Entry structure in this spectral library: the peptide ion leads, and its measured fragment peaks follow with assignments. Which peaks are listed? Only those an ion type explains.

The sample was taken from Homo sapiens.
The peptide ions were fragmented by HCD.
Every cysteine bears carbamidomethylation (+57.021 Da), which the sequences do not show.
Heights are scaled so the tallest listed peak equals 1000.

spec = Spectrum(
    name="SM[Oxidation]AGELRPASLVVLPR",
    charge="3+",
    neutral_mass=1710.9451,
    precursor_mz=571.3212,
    mz=[171.076, 175.119, 235.074, 242.114, 255.144, 258.108, 272.171, 385.255, 456.256, 484.324, 545.840, 549.988, 554.351, 583.392, 610.895, 675.415, 675.920, 696.473, 703.926, 739.444, 783.504, 951.597, 1016.475],
    h=[204, 183, 266, 54, 97, 65, 92, 80, 32, 212, 36, 122, 55, 124, 211, 65, 72, 34, 479, 1000, 58, 243, 37],
    ann=["b2-CH4SO", "y1", "b2", "b3-CH4SO", "y2-NH3", "internal AGE", "y2", "y3", "internal GELR", "y4", "y10-NH3^2", "prec-CH4SO^3", "y10^2", "y5", "y11^2", "y12^2", "y12^2 13C", "y6", "y13^2", "y14^2", "y7", "y9", "b10"]
)
P(correct): 99%

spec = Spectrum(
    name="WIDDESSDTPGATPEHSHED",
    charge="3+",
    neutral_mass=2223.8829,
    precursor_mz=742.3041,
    mz=[159.092, 226.120, 245.077, 272.177, 300.173, 327.168, 360.104, 400.149, 425.672, 447.136, 487.178, 579.746, 588.755, 624.239, 639.275, 717.302, 740.308, 783.832, 850.337, 963.377, 963.874, 1079.442, 1158.490, 1176.497],
    h=[318, 109, 46, 1000, 141, 48, 61, 42, 108, 93, 44, 55, 350, 131, 117, 52, 92, 88, 628, 192, 285, 170, 43, 501],
    ann=["imm. W", "internal PGA", "y2-H2O", "a2", "b2", "internal TPGA", "internal DDE", "y3", "y7^2", "internal DDES", "y4", "y11-H2O^2", "y11^2", "y5", "y12^2", "internal PEHSHE", "y14^2", "y15^2", "y7", "y18^2", "y18^2 13C", "y10", "y11-H2O", "y11"]
)
P(correct): 99%

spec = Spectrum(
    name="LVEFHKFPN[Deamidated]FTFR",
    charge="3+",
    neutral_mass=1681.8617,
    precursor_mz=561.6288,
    mz=[110.072, 120.081, 158.092, 175.119, 185.165, 201.123, 213.086, 213.160, 229.117, 249.123, 266.161, 285.134, 391.693, 396.164, 414.176, 423.233, 542.273, 553.276, 570.304, 597.804, 671.336, 685.325, 727.350, 735.864, 782.381, 785.391, 929.448, 1057.547],
    h=[521, 648, 61, 413, 849, 174, 58, 237, 95, 117, 219, 164, 127, 202, 241, 139, 122, 62, 583, 237, 247, 255, 61, 162, 1000, 174, 786, 387],
    ann=["imm. H", "imm. F", "y1-NH3", "y1", "a2", "internal VE-CO", "internal PN[Deamidated]", "b2", "internal VE", "internal FT", "internal HK", "internal FH", "y6^2", "internal EFH-H2O", "internal EFH", "y3", "internal EFHK", "y4-NH3", "y4", "y9^2", "y10^2", "y5", "y11-NH3^2", "y11^2", "y6", "y12^2", "y7", "y8"]
)
P(correct): 99%

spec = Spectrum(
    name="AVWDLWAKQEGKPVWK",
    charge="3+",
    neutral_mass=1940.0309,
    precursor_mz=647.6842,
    mz=[129.102, 130.086, 143.118, 147.113, 159.092, 171.113, 333.194, 415.197, 529.314, 585.832, 678.878, 714.432, 735.414, 792.931, 877.460, 885.968, 954.510, 1170.667],
    h=[467, 87, 802, 188, 1000, 252, 330, 246, 454, 100, 432, 92, 327, 518, 97, 770, 99, 112],
    ann=["y1-H2O", "y1-NH3", "a2", "y1", "imm. W", "b2", "y2", "internal WDL", "y4", "y10^2", "y11^2", "y6", "y12^2", "y13^2", "y14-NH3^2", "y14^2", "y8-NH3", "y10"]
)
P(correct): 99%